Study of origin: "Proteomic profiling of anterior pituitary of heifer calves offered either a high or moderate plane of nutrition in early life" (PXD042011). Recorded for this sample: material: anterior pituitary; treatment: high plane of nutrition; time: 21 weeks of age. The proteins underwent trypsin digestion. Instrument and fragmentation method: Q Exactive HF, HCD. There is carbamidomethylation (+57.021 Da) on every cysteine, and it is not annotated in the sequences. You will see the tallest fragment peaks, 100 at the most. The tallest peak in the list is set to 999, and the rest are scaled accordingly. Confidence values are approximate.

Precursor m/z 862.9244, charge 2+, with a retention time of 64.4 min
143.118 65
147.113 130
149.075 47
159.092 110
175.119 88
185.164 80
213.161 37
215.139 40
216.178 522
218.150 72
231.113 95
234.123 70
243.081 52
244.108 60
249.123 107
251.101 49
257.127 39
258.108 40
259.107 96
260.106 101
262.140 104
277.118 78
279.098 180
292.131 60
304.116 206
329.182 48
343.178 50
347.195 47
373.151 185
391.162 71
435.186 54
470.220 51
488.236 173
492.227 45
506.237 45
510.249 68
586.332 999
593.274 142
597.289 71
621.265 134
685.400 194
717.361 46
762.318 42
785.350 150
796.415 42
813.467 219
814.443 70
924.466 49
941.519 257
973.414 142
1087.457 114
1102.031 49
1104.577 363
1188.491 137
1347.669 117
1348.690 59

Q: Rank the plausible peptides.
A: YGVDWYQQVPGSGLR (firm, 99%)

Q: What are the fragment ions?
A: 586.332 = y6; 1104.577 = y10; 941.519 = y9; 813.467 = y8; 685.400 = y7; 593.274 = a5; 621.265 = b5; 159.092 = imm(W); 175.119 = y1; 435.186 = b4
Apparently also in the isolation window: EFNFTNGMGMSYEAK, 2+, precursor 863.37. Ions: 147.113 = y1; 218.150 = y2; 277.118 = b2; 347.195 = y3; 391.162 = b3; 597.289 = y5; 785.350 = y7; 973.414 = y9; 1087.457 = y10